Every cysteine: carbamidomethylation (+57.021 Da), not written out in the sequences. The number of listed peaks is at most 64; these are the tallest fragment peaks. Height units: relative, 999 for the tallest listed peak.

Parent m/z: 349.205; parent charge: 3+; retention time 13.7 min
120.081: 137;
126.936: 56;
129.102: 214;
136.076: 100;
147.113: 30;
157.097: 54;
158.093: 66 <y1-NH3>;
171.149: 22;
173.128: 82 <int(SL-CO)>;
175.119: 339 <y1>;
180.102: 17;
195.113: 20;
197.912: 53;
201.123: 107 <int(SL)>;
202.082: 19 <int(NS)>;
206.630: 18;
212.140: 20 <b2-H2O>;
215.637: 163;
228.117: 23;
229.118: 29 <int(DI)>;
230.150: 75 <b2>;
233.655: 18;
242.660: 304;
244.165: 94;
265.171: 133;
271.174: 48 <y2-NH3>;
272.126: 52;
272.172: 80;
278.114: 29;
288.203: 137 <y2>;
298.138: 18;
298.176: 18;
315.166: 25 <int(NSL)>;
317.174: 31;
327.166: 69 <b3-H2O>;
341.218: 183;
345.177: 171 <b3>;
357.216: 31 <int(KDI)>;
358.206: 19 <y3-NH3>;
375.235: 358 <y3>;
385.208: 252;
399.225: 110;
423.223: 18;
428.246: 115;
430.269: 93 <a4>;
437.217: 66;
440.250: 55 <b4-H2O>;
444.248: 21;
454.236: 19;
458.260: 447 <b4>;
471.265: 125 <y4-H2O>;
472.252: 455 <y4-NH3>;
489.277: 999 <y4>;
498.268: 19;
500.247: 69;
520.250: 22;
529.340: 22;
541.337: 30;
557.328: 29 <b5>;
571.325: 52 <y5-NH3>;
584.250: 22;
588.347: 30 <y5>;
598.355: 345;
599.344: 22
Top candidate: TKDIVNSLR [0.99]
Explained intensity: 56%
Backbone bonds with an ion: 7 of 8
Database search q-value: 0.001
Neutral mass: 1044.593 Da
Residues whose order the peaks leave open: T1-K2

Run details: Proteins were proteolysed with trypsin. These are HCD spectra.